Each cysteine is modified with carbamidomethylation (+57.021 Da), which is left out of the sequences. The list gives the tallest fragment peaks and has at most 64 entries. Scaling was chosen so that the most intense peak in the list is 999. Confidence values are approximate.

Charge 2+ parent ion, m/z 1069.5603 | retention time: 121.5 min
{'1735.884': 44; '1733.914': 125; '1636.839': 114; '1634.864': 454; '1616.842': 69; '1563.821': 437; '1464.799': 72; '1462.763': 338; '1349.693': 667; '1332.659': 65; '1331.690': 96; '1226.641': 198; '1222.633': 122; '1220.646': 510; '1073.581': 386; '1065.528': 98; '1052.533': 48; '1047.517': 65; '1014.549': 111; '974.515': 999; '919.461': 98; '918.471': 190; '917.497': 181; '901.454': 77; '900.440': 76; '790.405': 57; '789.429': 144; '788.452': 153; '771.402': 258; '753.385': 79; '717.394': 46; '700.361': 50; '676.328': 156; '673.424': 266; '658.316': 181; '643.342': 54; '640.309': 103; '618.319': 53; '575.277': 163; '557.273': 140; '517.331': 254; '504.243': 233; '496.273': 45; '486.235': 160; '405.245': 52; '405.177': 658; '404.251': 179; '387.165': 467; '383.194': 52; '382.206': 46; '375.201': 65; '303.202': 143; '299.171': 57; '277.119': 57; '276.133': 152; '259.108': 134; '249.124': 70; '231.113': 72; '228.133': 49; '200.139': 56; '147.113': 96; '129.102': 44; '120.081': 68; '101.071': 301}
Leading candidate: EFQVATLEFVGEDGVLTGVK
Confidence: confident, 99%
Precursor mass error: +5.5 ppm; Matched intensity: 86%; Backbone bonds with an ion: 16 of 19; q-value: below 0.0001; Observed mass: 2137.106 Da; Residues the ladder does not order: E1-F2, G14-V15, G18-V19
Fragment ions: y10 = 974.515 | y13 = 1349.693 | b3 = 405.177 | y12 = 1220.646 | b3-18 = 387.165 | y16 = 1634.864 | y15 = 1563.821 | y11 = 1073.581 | y14 = 1462.763 | Imm-Q = 101.071 | y7 = 673.424 | b7-18 = 771.402 | y5 = 517.331 | b4 = 504.243 | b8 = 918.471 | y9 = 917.497 | b6-18 = 658.316 | y4 = 404.251 | b5 = 575.277 | b4-18 = 486.235 | b6 = 676.328 | y8 = 788.452 | internal FQ = 276.133 | b7 = 789.429 | y3 = 303.202 | b5-18 = 557.273 | b2-18 = 259.108 | y17 = 1733.914 | b9 = 1065.528 | y1 = 147.113 | y13-18 = 1331.690 | b8-18 = 900.440 | a2 = 249.124 | y16-18 = 1616.842 | Imm-F = 120.081 | b12-18 = 1332.659 | internal FQV = 375.201 | b9-18 = 1047.517 | b2 = 277.119 | internal QVA = 299.171 | internal QV-28 = 200.139 | internal QV = 228.133 | y1-18 = 129.102

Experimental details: For digestion, trypsin was used. Fragmentation: HCD; instrument: Orbitrap Exploris 480.